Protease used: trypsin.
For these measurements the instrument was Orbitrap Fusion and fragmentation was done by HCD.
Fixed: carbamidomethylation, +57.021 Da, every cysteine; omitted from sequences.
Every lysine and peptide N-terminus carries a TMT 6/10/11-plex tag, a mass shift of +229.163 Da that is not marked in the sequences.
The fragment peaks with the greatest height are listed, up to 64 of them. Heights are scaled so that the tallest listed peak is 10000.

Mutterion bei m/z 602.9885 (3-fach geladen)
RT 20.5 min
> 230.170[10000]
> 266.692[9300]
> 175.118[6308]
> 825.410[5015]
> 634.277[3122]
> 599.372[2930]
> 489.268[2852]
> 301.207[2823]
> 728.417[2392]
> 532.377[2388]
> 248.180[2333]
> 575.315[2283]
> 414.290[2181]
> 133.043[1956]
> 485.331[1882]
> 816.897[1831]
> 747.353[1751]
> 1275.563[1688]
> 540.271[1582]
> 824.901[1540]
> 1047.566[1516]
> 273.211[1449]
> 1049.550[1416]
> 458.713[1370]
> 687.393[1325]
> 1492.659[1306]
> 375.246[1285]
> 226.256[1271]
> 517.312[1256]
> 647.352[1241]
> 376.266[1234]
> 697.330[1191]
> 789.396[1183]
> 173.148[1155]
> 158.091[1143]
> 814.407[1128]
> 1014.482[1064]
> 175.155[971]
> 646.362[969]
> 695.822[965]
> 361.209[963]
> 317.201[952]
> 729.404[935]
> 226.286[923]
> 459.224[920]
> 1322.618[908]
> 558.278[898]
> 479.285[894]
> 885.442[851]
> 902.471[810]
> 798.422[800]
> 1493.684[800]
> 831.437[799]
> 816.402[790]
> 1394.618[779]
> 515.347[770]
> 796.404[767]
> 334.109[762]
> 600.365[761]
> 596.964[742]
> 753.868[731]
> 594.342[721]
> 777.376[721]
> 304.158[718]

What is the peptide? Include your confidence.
{"ALANECSQGDKR": "secure"}

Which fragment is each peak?
m/z 133.043: imm C(cam)
m/z 158.091: y1-17
m/z 175.118: y1
m/z 230.170: tag ion
m/z 266.692: y2^2
m/z 273.211: a1
m/z 301.207: b1
m/z 414.290: b2
m/z 485.331: b3
m/z 515.347: y2-17
m/z 532.377: y2
m/z 540.271: y7^2
m/z 599.372: b4
m/z 687.393: y4-17
m/z 697.330: y10^2
m/z 728.417: b5
m/z 753.868: y11^2
m/z 1275.563: b10
m/z 1322.618: y9

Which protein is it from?
ATPase family AAA domain-containing protein 2 (ATAD2, Q6PL18), residues 479 to 490.